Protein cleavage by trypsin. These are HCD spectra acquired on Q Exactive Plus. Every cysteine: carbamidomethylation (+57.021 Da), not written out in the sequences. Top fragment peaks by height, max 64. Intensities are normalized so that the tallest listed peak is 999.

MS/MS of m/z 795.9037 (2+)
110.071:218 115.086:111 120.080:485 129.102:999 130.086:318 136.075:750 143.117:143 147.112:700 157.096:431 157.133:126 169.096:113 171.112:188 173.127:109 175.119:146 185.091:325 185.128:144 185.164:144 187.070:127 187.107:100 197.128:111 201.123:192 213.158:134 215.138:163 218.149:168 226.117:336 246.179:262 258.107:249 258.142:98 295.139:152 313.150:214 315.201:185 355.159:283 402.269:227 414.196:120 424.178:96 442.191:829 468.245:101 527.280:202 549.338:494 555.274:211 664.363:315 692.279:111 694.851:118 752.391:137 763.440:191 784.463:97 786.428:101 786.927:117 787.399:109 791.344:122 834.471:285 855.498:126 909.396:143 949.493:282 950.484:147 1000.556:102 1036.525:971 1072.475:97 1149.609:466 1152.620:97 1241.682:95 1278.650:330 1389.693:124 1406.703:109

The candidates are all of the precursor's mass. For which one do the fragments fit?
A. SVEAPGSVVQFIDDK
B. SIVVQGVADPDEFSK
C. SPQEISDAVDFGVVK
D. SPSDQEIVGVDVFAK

The answer is C. Looking at matched b and y ions, we get 3 for A, 3 for B, 16 for C and 6 for D.

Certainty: 99%
Fragment matches:
147.112  y1
246.179  y2
402.269  y4
549.338  y5
664.363  y6
834.471  y8
949.493  y9
1036.525  y10
1149.609  y11
1278.650  y12
1406.703  y13
752.391  y14++
185.091  b2
313.150  b3
442.191  b4
555.274  b5
129.102  y1-H2O
130.086  y1-NH3
1389.693  y13-NH3
694.851  y13-H2O++
295.139  b3-H2O
424.178  b4-H2O
157.096  a2
414.196  a4
527.280  a5
143.117  internal AV-CO
171.112  internal AV
173.127  internal IS-CO
187.070  internal DA
201.123  internal IS
226.117  internal PQ
258.107  internal QE
355.159  internal PQE
468.245  internal PQEI
120.080  imm. F